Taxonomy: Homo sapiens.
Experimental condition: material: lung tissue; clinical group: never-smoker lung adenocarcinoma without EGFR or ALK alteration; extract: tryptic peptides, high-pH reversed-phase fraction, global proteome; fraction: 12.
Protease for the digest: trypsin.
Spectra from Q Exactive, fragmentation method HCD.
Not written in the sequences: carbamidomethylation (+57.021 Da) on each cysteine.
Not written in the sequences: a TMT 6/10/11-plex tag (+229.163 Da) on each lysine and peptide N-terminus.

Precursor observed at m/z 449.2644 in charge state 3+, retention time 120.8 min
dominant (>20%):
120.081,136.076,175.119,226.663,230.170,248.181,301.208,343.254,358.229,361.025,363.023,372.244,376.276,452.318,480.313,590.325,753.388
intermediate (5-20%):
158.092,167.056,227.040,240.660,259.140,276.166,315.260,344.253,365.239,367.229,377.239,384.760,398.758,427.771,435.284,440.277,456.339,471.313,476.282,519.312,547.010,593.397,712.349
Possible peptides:
1) LHLYNSLTR, 99%
Formula: C58[13C]4H101N16[15N]O16; Theoretical neutral mass: 1344.7717 Da; Precursor mass error: -0.2 ppm; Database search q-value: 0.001; Observed mass: 1344.771 Da; Residues the ladder does not order: S6-L7
Fragment matches: 136.076 [immonium Y], 158.092 [y1-NH3], 175.119 [y1], 230.170 [cleaved tag], 240.660 [b2^2+], 259.140 [y2-NH3], 276.166 [y2], 315.260 [a1], 343.254 [b1], 452.318 [a2], 476.282 [y4], 480.313 [b2], 590.325 [y5], 593.397 [b3], 753.388 [y6]